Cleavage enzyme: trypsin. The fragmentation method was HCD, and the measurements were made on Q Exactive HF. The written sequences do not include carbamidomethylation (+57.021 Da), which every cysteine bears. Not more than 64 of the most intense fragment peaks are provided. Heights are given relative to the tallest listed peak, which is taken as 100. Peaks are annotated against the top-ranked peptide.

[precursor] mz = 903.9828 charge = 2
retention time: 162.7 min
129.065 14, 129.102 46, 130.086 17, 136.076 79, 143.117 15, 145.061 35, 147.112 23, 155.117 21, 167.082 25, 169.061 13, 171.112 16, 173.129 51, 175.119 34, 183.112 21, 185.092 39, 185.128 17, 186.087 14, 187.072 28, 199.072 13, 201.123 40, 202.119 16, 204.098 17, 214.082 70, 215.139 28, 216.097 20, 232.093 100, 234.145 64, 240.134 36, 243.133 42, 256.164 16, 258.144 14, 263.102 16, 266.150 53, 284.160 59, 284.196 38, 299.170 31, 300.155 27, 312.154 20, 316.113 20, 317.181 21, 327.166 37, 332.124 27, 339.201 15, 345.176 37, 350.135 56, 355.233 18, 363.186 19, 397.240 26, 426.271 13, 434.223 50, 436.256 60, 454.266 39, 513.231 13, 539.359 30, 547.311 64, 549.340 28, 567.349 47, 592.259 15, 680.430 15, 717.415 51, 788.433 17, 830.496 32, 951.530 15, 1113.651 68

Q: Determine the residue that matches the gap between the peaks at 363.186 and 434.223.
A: The residue matching the gap of 71.037 is alanine (A), residue mass 71.037.

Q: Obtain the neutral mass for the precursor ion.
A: Multiplying (m/z − 1.00728) by 2 gives a neutral mass of 1805.951 Da.

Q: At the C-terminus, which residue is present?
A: K = lysine.

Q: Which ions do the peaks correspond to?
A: 129.10 = y1-18, 130.09 = y1-17, 136.08 = Y immonium, 145.06 = b2, 147.11 = y1, 204.10 = a3, 214.08 = b3-18, 232.09 = b3, 234.15 = y2, 240.13 = GSL-18 internal, 258.14 = GSL internal, 266.15 = PSV-18 internal, 284.16 = PSV internal, 284.20 = LGI internal, 300.16 = LEG internal, 317.18 = a4, 327.17 = b4-18, 332.12 = EGY-18 internal, 345.18 = b4, 350.14 = EGY internal, 355.23 = GIIA internal, 363.19 = y3, 434.22 = y4, 454.27 = PSVLG internal, 513.23 = b6-18, 547.31 = y5, 567.35 = PSVLGI internal, 717.42 = y7, 788.43 = y15^2, 830.50 = y8, 1113.65 = y11

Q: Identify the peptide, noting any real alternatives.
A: SGSLEGYPSVLGIIAESK, probability 99%

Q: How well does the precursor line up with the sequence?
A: With a calculated m/z of 903.9778, the error comes to +5.5 ppm.

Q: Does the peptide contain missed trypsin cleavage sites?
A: No, none.

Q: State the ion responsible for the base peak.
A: m/z 232.093 is identified as b3, representing the first 3 residues (SGS), charge 1+.

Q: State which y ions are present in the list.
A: y1, y2, y3, y4, y5, y7, y8, y11 and y15.